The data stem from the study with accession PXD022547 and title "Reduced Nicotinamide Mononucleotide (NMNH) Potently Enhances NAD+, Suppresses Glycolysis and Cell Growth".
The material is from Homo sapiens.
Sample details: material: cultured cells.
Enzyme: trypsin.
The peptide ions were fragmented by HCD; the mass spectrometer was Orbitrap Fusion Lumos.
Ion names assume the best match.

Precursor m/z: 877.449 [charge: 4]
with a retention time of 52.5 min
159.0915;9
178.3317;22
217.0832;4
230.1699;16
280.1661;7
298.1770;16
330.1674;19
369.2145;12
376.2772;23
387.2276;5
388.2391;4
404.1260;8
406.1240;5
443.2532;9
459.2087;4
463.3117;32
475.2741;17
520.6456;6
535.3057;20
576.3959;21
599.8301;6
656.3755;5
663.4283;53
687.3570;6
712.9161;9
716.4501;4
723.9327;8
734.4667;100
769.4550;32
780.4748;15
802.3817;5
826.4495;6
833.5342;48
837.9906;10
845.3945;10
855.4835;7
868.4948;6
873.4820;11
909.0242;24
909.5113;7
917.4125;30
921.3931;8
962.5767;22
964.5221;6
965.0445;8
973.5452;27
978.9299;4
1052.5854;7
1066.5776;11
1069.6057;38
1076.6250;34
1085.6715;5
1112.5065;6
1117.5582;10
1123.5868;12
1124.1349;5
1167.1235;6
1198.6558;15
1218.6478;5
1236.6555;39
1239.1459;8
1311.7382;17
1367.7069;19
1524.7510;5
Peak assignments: 917.4125 -> b7; 973.5452 -> y13++; 909.0242 -> y12++; 376.2772 -> y1; 475.2741 -> b3; 230.1699 -> intact tag; 780.4748 -> y9++; 1123.5868 -> y15++; 1066.5776 -> y14++; 837.9906 -> y10++; 159.0915 -> imm. W; 723.9327 -> y8++; 1239.1459 -> y18++; 965.0445 -> y13-NH3++; 520.6456 -> y9+++; 964.5221 -> y13-H2O++; 1167.1235 -> y16++; 826.4495 -> y18+++; 687.3570 -> b5; 802.3817 -> b6; 388.2391 -> b2
Proposed peptides:
1) [TMT6plex]-SASPDDDLGSSNWEAADLGNEERK[TMT6plex]QK[TMT6plex] (99%)
Formula: C139[13C]12H239N38[15N]3O54; Calculated mass: 3505.7530 Da; Share of listed intensity explained: 26%; Observed mass: 3505.767 Da; Stretches of unproven order: S1-A2, P4-D5, G9-S10, G19-Q25